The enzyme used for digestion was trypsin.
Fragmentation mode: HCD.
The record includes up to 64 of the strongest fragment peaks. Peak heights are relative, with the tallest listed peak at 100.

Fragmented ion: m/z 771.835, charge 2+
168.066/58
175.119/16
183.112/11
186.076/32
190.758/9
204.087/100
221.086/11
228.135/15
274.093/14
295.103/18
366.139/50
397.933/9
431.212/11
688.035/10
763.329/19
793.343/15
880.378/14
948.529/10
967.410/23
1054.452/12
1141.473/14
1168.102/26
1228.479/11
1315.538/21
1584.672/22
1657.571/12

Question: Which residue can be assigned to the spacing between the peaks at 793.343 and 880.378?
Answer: The gap amounts to 87.035; the matching residue is serine (S) at residue mass 87.032.

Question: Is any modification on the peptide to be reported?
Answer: No, none to report.

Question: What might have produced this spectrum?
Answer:
1) LNSSSSSSSNSSNER (very strong)

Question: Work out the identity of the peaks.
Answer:
ion	m/z
y1	175.119
b2	228.135
prec-NH3 2+	763.329
y7	793.343
y8	880.378
y9	967.410
y11	1141.473
y13	1315.538

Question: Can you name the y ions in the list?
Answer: y1, y7, y8, y9, y11 and y13.